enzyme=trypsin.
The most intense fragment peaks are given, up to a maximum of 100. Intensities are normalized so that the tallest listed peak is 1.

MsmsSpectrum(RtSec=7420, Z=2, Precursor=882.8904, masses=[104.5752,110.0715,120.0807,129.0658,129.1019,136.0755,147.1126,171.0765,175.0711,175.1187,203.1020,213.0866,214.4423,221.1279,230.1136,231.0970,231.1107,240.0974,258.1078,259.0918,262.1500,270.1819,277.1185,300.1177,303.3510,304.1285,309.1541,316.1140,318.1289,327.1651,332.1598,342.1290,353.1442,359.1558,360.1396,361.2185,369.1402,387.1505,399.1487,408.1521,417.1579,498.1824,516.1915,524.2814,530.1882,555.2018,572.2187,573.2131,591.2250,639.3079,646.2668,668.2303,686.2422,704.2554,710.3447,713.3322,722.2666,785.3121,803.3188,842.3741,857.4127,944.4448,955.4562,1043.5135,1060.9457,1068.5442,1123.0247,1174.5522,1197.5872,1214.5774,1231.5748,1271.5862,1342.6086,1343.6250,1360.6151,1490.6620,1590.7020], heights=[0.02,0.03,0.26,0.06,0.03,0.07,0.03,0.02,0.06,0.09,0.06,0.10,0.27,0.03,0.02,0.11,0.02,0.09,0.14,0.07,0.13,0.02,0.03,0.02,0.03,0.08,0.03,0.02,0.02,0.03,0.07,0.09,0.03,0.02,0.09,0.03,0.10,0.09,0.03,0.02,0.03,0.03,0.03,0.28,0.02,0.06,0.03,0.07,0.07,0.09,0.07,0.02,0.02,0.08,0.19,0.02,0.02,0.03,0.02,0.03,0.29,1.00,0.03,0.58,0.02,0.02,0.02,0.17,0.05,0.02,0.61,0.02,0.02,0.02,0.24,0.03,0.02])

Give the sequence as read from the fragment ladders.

Converting the precursor at m/z 882.8904 (2+) to neutral mass gives 1763.766 Da.

y series (read from the C-terminus; start 19.018, water plus a proton):
y1 175.1187: +156.1009 = R
y2 262.1500: +87.0313 = S
y3 361.2185: +99.0685 = V
y4 524.2814: +163.0629 = Y
y5 639.3079: +115.0265 = D
y6 710.3447: +71.0368 = A
y7 857.4127: +147.0680 = F
y8 944.4448: +87.0321 = S
y9 1043.5135: +99.0687 = V
y10 1174.5522: +131.0387 = M
y11 1231.5748: +57.0226 = G
y12 1360.6151: +129.0403 = E
y14 1590.7020: +230.0869 = possibly E + T (order not shown)
How far from the last y ion to MH+? 174.07 = tentatively S + S

Reading the b ions from the N-terminus, with a proton (1.007) as the start:
b2 175.0711: +174.0638 = tentatively S + S
b? 591.2250: +416.1539 = an unread stretch
b? 722.2666: +131.0416 = M

Partial sequence: [174.0638 Da][230.0869 Da]EGMVSFADYVSR.

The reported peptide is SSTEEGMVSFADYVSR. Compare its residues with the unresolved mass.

174.0638 = SS (calculated 174.064)
230.0869 = TE (calculated 230.090)
The whole peptide comes to 1763.767 Da, against 1763.766 measured.

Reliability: near certain
Labelled peaks: 175.1187 y1; 262.1500 y2; 361.2185 y3; 524.2814 y4; 639.3079 y5; 710.3447 y6; 857.4127 y7; 944.4448 y8; 1043.5135 y9; 1174.5522 y10; 1231.5748 y11; 1360.6151 y12; 1590.7020 y14; 175.0711 b2; 591.2250 b6; 722.2666 b7; 1342.6086 y12-H2O; 258.1078 b3-H2O; 387.1505 b4-H2O; 516.1915 b5-H2O; 573.2131 b6-H2O; 704.2554 b7-H2O; 803.3188 b8-H2O; 203.1020 internal-TE-CO; 213.0866 internal-TE-H2O; 231.0970 internal-TE; 259.0918 internal-EE; 300.1177 internal-STE-H2O; 316.1140 internal-EEG; 318.1289 internal-STE; 342.1290 internal-TEE-H2O; 360.1396 internal-TEE; 417.1579 internal-TEEG; 120.0807 imm(F); 136.0755 imm(Y)